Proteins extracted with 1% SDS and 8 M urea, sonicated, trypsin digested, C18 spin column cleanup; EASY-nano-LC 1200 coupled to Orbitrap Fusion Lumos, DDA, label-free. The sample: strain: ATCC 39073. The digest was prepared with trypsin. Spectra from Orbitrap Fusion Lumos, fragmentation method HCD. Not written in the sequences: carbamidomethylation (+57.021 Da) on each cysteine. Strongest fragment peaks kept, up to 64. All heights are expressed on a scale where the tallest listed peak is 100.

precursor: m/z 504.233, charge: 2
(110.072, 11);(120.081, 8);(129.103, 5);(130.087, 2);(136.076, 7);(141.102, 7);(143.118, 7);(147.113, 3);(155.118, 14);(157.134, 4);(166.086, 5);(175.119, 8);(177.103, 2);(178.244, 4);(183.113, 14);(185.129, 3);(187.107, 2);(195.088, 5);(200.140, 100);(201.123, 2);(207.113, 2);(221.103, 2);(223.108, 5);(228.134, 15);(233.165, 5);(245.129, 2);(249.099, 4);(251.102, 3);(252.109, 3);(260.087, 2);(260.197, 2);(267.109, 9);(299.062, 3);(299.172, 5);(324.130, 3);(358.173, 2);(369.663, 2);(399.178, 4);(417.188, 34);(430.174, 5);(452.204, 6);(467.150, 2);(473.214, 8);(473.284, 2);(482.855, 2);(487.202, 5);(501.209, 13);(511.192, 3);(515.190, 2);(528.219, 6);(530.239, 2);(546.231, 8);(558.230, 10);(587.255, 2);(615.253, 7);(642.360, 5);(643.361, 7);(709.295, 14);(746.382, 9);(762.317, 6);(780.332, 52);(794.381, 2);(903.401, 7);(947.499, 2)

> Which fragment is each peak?
166.086: y1 | 223.108: y2 | 417.188: y4 | 546.231: y5 | 709.295: y6 | 780.332: y7 | 228.134: b2 | 299.172: b3 | 399.178: y4-H2O | 528.219: y5-H2O | 762.317: y7-H2O | 200.140: a2 | 157.134: IA-CO internal | 185.129: IA internal | 195.088: HG internal | 249.099: EH-H2O internal | 252.109: HGG internal | 267.109: EH internal | 324.130: EHG internal | 430.174: YEH internal | 501.209: AYEH internal | 110.072: immonium H | 120.081: immonium F | 136.076: immonium Y

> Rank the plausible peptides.
NIAYEHGGF, probability 99%